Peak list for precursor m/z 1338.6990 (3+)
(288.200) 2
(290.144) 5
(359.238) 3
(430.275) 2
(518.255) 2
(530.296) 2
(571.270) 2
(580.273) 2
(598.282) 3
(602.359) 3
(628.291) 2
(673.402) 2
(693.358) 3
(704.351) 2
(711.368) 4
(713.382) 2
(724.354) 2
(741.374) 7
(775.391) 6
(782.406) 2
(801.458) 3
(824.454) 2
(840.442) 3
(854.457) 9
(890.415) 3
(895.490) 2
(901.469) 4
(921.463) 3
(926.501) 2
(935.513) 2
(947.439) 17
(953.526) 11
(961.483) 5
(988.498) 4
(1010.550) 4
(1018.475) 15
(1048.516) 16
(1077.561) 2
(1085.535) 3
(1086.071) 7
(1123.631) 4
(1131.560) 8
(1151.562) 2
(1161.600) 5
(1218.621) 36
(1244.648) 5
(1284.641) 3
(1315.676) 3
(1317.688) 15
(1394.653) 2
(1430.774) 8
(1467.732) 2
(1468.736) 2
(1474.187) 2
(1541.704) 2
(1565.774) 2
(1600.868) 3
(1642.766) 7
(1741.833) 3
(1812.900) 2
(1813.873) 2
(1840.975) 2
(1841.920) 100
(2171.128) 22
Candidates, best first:
1) YISYALLAGDASVLDDRCLNGLKETYIALGVPTQSAGR (low)
Peaks accounted for:
(288.200) 2 (?)
(290.144) 5 (?)
(359.238) 3 (?)
(430.275) 2 (?)
(518.255) 2 (?)
(530.296) 2 (?)
(571.270) 2 (?)
(580.273) 2 (b5-H2O)
(598.282) 3 (b5)
(602.359) 3 (?)
(628.291) 2 (?)
(673.402) 2 (?)
(693.358) 3 (b6-H2O)
(704.351) 2 (?)
(711.368) 4 (b6)
(713.382) 2 (?)
(724.354) 2 (?)
(741.374) 7 (?)
(775.391) 6 (?)
(782.406) 2 (?)
(801.458) 3 (?)
(824.454) 2 (b7)
(840.442) 3 (?)
(854.457) 9 (y9-H2O)
(890.415) 3 (?)
(895.490) 2 (b8)
(901.469) 4 (?)
(921.463) 3 (?)
(926.501) 2 (?)
(935.513) 2 (?)
(947.439) 17 (?)
(953.526) 11 (?)
(961.483) 5 (?)
(988.498) 4 (?)
(1010.550) 4 (?)
(1018.475) 15 (?)
(1048.516) 16 (?)
(1077.561) 2 (?)
(1085.535) 3 (?)
(1086.071) 7 (?)
(1123.631) 4 (?)
(1131.560) 8 (?)
(1151.562) 2 (?)
(1161.600) 5 (?)
(1218.621) 36 (?)
(1244.648) 5 (?)
(1284.641) 3 (?)
(1315.676) 3 (y13-NH3)
(1317.688) 15 (?)
(1394.653) 2 (?)
(1430.774) 8 (?)
(1467.732) 2 (?)
(1468.736) 2 (?)
(1474.187) 2 (?)
(1541.704) 2 (?)
(1565.774) 2 (?)
(1600.868) 3 (?)
(1642.766) 7 (?)
(1741.833) 3 (?)
(1812.900) 2 (b34(2+))
(1813.873) 2 (?)
(1840.975) 2 (?)
(1841.920) 100 (?)
(2171.128) 22 (?)

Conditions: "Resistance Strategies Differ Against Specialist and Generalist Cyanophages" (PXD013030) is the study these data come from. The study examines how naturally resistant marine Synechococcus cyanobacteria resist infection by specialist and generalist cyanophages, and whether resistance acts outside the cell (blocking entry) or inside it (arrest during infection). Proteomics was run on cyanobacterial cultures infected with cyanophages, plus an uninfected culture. The sample: organism: Synechococcus; treatment: cyanophage infection. Enzyme: trypsin. Acquired on Q Exactive with HCD.